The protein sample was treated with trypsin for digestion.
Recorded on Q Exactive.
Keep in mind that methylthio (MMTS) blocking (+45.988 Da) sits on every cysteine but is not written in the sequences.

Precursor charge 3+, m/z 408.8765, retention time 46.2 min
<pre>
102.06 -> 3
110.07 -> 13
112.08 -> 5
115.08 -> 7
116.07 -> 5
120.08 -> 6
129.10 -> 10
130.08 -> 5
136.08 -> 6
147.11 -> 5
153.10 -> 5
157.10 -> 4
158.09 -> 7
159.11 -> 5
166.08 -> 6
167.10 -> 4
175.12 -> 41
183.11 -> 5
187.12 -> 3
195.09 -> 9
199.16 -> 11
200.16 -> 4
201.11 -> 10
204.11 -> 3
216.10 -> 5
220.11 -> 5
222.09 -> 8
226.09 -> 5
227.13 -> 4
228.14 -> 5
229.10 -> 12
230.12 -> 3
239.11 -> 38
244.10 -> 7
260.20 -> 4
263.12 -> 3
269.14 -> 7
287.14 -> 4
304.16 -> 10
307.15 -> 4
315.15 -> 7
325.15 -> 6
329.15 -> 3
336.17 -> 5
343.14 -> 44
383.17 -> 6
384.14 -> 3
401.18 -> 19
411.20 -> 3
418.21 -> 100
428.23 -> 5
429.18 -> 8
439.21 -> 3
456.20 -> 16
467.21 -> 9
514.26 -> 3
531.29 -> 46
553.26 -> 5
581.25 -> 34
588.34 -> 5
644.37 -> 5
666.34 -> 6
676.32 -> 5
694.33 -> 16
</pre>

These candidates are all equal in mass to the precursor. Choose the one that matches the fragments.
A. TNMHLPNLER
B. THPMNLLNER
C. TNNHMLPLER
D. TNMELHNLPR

Answer B: THPMNLLNER. Series b and y, matched ions: 5 for A, 10 for B, 4 for C and 2 for D.

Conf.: almost certain
Fragment matches: 175.12 [y1+] | 304.16 [y2+] | 418.21 [y3+] | 531.29 [y4+] | 644.37 [y5+] | 239.11 [b2+] | 336.17 [b3+] | 467.21 [b4+] | 581.25 [b5+] | 694.33 [b6+] | 158.09 [y1-NH3+] | 287.14 [y2-NH3+] | 401.18 [y3-NH3+] | 514.26 [y4-NH3+] | 676.32 [b6-H2O+] | 439.21 [a4+] | 553.26 [a5+] | 666.34 [a6+] | 228.14 [int(NL)] | 229.10 [int(PM)] | 343.14 [int(PMN)] | 102.06 [E immonium] | 110.07 [H immonium]